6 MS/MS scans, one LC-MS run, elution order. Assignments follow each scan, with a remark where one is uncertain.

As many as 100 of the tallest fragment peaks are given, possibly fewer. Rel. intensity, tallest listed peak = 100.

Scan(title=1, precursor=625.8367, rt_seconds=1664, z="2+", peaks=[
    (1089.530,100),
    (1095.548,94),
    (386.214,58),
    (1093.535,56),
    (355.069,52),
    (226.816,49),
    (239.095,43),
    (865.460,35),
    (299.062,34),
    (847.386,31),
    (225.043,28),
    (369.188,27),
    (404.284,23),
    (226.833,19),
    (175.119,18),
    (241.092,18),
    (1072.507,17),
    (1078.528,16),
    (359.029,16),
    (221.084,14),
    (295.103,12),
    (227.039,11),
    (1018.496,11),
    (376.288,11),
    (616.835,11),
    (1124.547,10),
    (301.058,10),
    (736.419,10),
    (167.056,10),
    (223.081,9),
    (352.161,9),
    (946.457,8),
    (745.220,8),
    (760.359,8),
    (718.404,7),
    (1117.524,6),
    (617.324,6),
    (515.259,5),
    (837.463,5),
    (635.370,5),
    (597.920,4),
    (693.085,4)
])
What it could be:
1) [TMTpro]-VSSGTEPNR | near certain
Chemical formula: C45[13C]7H88N14[15N]2O19 | Matched intensity: 28%
Labelled peaks: 175.119 = y1 +R, 386.214 = y3 +PN, 515.259 = y4 +E, 760.359 = y7 +SGT, 847.386 = y8 +S, 404.284 = b1 +[TMTpro]-V, 635.370 = b4 +SSG, 736.419 = b5 +T, 865.460 = b6 +E, 369.188 = y3-NH3, 718.404 = b5-H2O, 376.288 = a1, 837.463 = a6, 616.835 = precursor-H2O++, 617.324 = precursor-NH3++

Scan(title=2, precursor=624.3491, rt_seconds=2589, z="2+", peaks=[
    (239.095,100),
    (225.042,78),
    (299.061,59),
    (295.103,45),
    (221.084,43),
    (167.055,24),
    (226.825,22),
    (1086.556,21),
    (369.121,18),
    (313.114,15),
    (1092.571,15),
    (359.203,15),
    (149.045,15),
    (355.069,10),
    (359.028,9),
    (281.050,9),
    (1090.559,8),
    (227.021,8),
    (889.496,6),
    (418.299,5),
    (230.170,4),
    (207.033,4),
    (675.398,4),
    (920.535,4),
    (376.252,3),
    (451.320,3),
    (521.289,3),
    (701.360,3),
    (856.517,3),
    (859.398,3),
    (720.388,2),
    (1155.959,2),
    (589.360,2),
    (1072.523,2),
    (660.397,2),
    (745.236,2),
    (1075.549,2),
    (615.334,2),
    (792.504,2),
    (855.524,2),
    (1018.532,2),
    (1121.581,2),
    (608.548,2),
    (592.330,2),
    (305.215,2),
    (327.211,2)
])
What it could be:
1) [TMTpro]-IEQVDSPR | very likely
Chemical formula: C47[13C]7H91N13[15N]2O18 | Matched intensity: 6%
Labelled peaks: 359.203 = y3 +SPR, 701.360 = y6 +QVD, 418.299 = b1 +[TMTpro]-I, 675.398 = b3 +EQ, 889.496 = b5 +VD, 615.334 = precursor-H2O++, 305.215 = intact tag

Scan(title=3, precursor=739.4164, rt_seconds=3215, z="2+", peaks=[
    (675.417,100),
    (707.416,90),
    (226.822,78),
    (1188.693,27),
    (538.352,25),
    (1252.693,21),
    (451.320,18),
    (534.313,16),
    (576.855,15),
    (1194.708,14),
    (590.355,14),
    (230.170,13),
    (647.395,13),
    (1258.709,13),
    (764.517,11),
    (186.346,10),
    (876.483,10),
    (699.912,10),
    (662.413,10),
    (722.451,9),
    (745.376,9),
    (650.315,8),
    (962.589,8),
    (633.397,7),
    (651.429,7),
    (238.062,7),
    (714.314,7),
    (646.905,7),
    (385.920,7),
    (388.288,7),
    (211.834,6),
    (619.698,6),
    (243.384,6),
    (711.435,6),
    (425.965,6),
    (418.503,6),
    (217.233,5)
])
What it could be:
1) [TMTpro]-M[Oxidation]M[Oxidation]DLISK[TMTpro] | very likely
Chemical formula: C51[13C]14H114N10[15N]4O19S2 | Matched intensity: 29%
Labelled peaks: 451.320 = y1 +K[TMTpro], 538.352 = y2 +S, 651.429 = y3 +I, 764.517 = y4 +L, 714.314 = b3 +[TMTpro]-M[Oxidation]M[Oxidation]D, 962.589 = y6-CH4SO, 650.315 = b3-CH4SO, 876.483 = b5-CH4SO, 707.416 = precursor-CH4SO++

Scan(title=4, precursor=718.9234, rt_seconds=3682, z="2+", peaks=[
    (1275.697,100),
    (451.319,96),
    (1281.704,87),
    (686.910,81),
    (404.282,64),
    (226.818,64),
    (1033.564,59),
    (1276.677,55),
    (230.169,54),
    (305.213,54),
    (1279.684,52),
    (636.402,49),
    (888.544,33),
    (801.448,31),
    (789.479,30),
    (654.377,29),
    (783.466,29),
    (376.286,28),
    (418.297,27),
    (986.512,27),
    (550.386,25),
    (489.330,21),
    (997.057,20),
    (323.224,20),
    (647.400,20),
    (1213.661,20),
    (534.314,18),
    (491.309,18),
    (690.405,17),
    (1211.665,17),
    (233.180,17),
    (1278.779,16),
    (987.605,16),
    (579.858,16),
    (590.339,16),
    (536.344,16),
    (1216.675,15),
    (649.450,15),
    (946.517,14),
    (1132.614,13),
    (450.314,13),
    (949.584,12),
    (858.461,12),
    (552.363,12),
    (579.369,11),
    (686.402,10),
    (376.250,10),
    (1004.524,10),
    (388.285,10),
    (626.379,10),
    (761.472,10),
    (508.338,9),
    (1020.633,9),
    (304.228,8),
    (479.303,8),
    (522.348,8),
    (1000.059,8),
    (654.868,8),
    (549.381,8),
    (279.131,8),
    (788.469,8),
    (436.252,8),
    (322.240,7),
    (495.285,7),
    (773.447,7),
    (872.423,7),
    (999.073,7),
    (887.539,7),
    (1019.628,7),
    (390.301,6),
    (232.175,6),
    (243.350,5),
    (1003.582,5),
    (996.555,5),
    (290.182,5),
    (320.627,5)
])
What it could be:
1) [TMTpro]-VSYFGQK[TMTpro] | near certain
Chemical formula: C55[13C]14H107N11[15N]4O17 | Matched intensity: 32%
Labelled peaks: 451.319 = y1 +K[TMTpro], 579.369 = y2 +Q, 636.402 = y3 +G, 783.466 = y4 +F, 946.517 = y5 +Y, 1033.564 = y6 +S, 404.282 = b1 +[TMTpro]-V, 491.309 = b2 +S, 654.377 = b3 +Y, 801.448 = b4 +F, 858.461 = b5 +G, 986.512 = b6 +Q, 376.286 = a1, 626.379 = a3, 773.447 = a4, 305.213 = intact tag
Probably co-isolated: [TMTpro]-LASNVVVK[TMTpro]/2 at m/z 719.47, with 550.386 = y2, 690.405 = b4, 789.479 = b5, 888.544 = b6, 1020.633 = y7

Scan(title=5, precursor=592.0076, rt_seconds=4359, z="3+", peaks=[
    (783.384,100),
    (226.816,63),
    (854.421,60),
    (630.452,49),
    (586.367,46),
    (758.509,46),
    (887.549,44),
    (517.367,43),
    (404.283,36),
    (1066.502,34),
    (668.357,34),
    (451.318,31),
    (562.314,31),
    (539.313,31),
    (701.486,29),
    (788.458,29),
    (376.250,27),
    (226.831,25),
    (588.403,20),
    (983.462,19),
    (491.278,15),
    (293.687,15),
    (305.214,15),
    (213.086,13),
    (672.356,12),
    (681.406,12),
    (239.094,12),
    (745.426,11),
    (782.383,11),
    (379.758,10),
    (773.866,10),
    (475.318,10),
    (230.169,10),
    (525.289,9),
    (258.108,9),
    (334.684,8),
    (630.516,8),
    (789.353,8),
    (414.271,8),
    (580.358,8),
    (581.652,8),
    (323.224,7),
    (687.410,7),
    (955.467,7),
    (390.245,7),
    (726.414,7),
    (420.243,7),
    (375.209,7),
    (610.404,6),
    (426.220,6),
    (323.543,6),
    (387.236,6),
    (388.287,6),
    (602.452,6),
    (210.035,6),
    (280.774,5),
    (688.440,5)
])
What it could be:
1) [TMTpro]-GLLIGMGM[Oxidation]TEK[TMTpro] | toss-up
2) [TMTpro]-GLLIGM[Oxidation]GMTEK[TMTpro] | long shot
The site of the modification is ambiguous.
Labelled peaks (best match): 451.318 = y1 +K[TMTpro], 580.358 = y2 +E, 681.406 = y3 +T, 475.318 = b2 +[TMTpro]-GL, 588.403 = b3 +L, 701.486 = b4 +I, 758.509 = b5 +G, 305.214 = intact tag

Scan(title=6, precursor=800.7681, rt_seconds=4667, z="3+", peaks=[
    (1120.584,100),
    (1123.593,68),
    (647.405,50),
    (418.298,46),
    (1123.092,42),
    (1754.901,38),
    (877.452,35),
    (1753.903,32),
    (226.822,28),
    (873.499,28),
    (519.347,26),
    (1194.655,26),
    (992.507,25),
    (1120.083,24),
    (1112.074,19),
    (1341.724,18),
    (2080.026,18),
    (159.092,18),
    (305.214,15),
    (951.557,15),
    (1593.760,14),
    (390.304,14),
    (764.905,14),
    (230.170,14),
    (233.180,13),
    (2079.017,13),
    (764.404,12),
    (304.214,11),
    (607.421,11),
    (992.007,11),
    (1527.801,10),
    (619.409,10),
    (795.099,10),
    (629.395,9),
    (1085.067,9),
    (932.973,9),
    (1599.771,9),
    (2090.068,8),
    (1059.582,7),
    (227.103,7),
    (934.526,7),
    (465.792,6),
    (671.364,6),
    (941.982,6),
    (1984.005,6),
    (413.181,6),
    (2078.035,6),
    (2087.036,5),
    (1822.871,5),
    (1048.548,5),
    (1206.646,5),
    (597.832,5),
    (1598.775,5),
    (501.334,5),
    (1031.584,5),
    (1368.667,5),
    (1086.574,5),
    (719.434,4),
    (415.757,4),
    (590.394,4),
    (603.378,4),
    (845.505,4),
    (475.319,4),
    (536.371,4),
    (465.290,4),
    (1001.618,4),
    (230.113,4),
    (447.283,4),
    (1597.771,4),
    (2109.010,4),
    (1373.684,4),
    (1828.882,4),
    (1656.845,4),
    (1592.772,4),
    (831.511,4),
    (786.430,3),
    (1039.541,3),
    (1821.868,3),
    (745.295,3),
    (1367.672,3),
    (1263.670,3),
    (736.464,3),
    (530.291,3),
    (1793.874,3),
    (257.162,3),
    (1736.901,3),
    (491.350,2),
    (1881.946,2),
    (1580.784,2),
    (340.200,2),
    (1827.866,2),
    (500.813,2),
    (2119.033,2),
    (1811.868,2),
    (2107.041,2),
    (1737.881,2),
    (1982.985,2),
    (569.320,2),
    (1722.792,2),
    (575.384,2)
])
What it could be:
1) [TMTpro]-LTQPEWFGWSQEK[TMTpro]R | near certain
Chemical formula: C99[13C]14H168N24[15N]4O29 | Matched intensity: 52%
Labelled peaks: 607.421 = y2 +K[TMTpro]R, 304.214 = y2++, 736.464 = y3 +E, 951.557 = y5 +SQ, 569.320 = y6++ +W, 1194.655 = y7 +G, 597.832 = y7++, 1341.724 = y8 +F, 671.364 = y8++, 1527.801 = y9 +W, 764.404 = y9++, 1656.845 = y10 +E, 1753.903 = y11 +P, 877.452 = y11++, 1881.946 = y12 +Q, 992.007 = y13++ +T, 418.298 = b1 +[TMTpro]-L, 519.347 = b2 +T, 647.405 = b3 +Q, 873.499 = b5 +PE, 1059.582 = b6 +W, 1206.646 = b7 +F, 1263.670 = b8 +G, 1793.874 = b12, 590.394 = y2-NH3, 719.434 = y3-NH3, 934.526 = y5-NH3, 932.973 = y12-NH3++, 501.334 = b2-H2O, 629.395 = b3-H2O, 390.304 = a1, 491.350 = a2, 619.409 = a3, 845.505 = a5, 1031.584 = a6, 795.099 = precursor-NH3+++, 227.103 = internal PE, 230.113 = internal TQ, 413.181 = internal PEW, 159.092 = immonium W, 305.214 = intact tag, 764.905 = y9++ isotope, 992.507 = y13++ isotope, 1754.901 = y11 isotope

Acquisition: Protease: trypsin. Spectra were acquired on Orbitrap Fusion Lumos.